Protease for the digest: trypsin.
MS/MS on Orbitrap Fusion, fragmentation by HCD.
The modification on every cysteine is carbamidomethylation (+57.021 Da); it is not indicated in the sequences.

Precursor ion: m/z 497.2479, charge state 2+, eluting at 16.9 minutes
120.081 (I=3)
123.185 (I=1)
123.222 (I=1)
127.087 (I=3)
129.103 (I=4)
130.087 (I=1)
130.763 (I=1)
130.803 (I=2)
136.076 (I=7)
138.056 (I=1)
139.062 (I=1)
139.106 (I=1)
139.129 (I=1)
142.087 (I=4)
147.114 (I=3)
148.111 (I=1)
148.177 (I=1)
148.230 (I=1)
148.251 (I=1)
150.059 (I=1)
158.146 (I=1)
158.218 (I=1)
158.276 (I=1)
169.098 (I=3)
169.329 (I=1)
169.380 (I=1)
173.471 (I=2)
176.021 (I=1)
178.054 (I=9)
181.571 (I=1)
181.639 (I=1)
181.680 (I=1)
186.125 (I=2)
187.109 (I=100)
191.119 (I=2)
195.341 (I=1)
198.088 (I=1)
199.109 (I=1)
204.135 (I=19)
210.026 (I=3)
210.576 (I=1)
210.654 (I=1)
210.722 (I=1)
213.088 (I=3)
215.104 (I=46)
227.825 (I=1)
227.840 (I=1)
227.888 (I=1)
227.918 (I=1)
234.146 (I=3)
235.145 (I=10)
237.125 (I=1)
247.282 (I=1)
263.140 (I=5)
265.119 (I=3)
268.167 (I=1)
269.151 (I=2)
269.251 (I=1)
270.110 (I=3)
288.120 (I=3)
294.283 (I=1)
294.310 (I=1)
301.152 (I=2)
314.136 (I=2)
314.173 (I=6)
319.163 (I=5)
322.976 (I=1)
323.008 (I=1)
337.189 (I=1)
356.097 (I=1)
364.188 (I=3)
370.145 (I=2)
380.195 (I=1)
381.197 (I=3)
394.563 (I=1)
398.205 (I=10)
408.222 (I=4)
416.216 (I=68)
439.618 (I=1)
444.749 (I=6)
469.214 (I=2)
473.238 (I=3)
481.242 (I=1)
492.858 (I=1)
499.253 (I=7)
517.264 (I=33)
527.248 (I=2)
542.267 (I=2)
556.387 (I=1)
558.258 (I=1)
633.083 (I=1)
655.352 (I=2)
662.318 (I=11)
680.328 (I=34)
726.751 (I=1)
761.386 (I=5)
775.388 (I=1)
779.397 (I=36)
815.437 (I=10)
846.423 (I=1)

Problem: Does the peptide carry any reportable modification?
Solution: Negative.

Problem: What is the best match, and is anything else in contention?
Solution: DVVYTPDGK, 0.99

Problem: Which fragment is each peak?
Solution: 147.11 y1 +K | 204.14 y2 +G | 319.16 y3 +D | 416.22 y4 +P | 517.26 y5 +T | 680.33 y6 +Y | 779.40 y7 +V | 215.10 b2 +DV | 314.17 b3 +V | 129.10 y1-H2O | 130.09 y1-NH3 | 186.13 y2-H2O | 301.15 y3-H2O | 398.21 y4-H2O | 499.25 y5-H2O | 662.32 y6-H2O | 761.39 y7-H2O | 381.20 y7-H2O++ | 187.11 a2 | 199.11 internal TP | 213.09 internal PD | 235.15 internal VY-CO | 237.13 internal YT-CO | 263.14 internal VY | 265.12 internal YT | 270.11 internal PDG | 314.14 internal TPD | 364.19 internal VYT | 136.08 immonium Y

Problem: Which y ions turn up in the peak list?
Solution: y1, y2, y3, y4, y5, y6 and y7.